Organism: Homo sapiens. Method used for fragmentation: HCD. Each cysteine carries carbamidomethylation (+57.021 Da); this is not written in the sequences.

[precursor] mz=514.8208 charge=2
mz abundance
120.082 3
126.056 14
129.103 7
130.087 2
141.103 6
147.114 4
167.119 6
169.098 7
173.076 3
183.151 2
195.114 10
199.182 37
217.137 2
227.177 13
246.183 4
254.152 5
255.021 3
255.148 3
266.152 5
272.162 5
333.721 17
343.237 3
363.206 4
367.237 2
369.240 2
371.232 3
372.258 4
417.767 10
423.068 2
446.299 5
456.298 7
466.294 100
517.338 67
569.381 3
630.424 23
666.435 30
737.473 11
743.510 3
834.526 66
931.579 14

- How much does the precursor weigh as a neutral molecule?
  1027.627 Da, calculated as (m/z − 1.00728) × 2.

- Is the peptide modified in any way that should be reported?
  None to report.

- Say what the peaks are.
  141.10 internal PA-CO
167.12 a2
169.10 internal PA
195.11 b2
199.18 internal LL-CO
227.18 internal LL
255.15 y2-NH3
266.15 internal PPA
333.72 y6 2+
363.21 b4
369.24 y7 2+
417.77 y8 2+
456.30 y4
466.29 y9 2+
569.38 y5
666.44 y6
737.47 y7
834.53 y8
931.58 y9

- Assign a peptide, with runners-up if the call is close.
  PPPAPLLAPR, probability 99%

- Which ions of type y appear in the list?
  y4, y5, y6, y7, y8 and y9.

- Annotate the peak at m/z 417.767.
  m/z 417.767: y8 2+, the last 8 residues (PAPLLAPR), charge 2+.

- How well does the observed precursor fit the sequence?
  Calc. m/z 514.8162, error +8.9 ppm.